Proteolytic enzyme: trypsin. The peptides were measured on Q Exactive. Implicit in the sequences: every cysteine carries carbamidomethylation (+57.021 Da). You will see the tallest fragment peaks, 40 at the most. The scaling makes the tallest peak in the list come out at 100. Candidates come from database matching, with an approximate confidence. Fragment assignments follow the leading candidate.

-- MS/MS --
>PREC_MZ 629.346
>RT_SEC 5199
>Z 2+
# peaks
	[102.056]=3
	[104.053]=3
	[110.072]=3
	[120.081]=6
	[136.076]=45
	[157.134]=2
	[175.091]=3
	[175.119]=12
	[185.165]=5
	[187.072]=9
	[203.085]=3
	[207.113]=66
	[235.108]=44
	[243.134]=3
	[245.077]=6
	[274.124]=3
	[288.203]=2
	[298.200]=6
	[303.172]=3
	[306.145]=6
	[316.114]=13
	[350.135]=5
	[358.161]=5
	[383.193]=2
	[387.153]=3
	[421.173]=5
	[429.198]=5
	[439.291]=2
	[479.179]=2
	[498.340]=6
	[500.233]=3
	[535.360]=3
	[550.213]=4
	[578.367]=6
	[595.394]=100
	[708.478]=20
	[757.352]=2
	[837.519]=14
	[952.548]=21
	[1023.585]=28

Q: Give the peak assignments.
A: [(175.119, "y1 +R"), (288.203, "y2 +L"), (498.340, "y4 +PL"), (595.394, "y5 +P"), (298.200, "y5(2+)"), (708.478, "y6 +L"), (837.519, "y7 +E"), (952.548, "y8 +D"), (1023.585, "y9 +A"), (235.108, "b2 +AY"), (306.145, "b3 +A"), (421.173, "b4 +D"), (550.213, "b5 +E"), (578.367, "y5-NH3"), (207.113, "a2"), (187.072, "int AD"), (243.134, "int EL"), (245.077, "int DE"), (316.114, "int ADE"), (350.135, "int YAD"), (358.161, "int DEL"), (429.198, "int ADEL"), (479.179, "int YADE"), (102.056, "imm E"), (136.076, "imm Y")]

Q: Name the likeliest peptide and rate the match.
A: AYADELPPLLR - 0.99

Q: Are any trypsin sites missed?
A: Count: 0.